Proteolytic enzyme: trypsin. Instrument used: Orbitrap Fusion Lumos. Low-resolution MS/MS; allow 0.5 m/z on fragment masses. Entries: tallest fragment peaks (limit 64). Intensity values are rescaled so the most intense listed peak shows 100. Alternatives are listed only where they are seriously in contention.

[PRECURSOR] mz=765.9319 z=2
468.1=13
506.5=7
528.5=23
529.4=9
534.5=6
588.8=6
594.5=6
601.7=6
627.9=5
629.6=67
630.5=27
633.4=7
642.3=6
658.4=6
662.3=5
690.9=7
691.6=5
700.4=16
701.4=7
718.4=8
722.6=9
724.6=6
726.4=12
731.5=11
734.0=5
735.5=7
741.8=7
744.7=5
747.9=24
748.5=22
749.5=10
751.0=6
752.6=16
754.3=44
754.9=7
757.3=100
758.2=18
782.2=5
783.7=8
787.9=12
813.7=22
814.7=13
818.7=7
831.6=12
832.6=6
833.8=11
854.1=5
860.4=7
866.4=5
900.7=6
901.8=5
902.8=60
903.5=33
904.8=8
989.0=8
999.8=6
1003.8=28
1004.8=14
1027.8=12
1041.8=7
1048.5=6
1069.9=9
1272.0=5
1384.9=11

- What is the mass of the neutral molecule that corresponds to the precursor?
  Neutral mass: 1529.849 Da; formula: (m/z − 1.00728) × 2.

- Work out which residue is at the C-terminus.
  Residue: lysine (K).

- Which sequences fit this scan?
  1. (+42.01)-AIQLYSLATPNGIK (prob. 0.99)

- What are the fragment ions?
  p-18(2+) 757.3 | y6 629.6 | b8 902.8 | b9 1003.8 | y6 isotope 630.5 | y5 528.5 | y8 813.7 | b9 isotope 1004.8 | y8 isotope 814.7 | b7 831.6 | b13 1384.9 | y5 isotope 529.4 | b6 718.4 | b7 isotope 832.6 | y9 900.7 | b12 1272.0